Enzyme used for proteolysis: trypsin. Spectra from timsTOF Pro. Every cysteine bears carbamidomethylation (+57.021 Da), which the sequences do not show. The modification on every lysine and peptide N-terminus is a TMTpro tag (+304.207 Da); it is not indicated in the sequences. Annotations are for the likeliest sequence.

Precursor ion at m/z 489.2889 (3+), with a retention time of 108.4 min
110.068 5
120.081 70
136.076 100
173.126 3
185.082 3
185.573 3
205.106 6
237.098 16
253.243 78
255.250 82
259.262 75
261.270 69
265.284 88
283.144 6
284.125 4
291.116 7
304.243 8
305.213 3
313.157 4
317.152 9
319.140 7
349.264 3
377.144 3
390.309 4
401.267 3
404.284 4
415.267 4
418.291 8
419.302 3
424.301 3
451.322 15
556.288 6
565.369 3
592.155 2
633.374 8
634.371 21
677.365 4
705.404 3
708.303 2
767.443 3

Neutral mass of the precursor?
Taking the proton mass 1.00728 off the m/z and then multiplying by 3 gives 1464.845 Da.

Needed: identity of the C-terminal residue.
K (lysine).

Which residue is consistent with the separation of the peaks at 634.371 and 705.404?
The gap amounts to 71.033; the matching residue is alanine (A) at residue mass 71.037.

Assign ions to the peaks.
451.322 y1 +K, 418.291 b1 +L, 634.371 b3 +TD, 705.404 b4 +A, 390.309 a1, 120.081 Imm-F, 136.076 Imm-Y, 305.213 cleaved tag

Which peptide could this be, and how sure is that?
* LTDAYFK | high, 90%

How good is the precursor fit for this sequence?
The error is -1.7 ppm, given a calculated m/z of 489.2897.

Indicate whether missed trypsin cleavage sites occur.
It has none.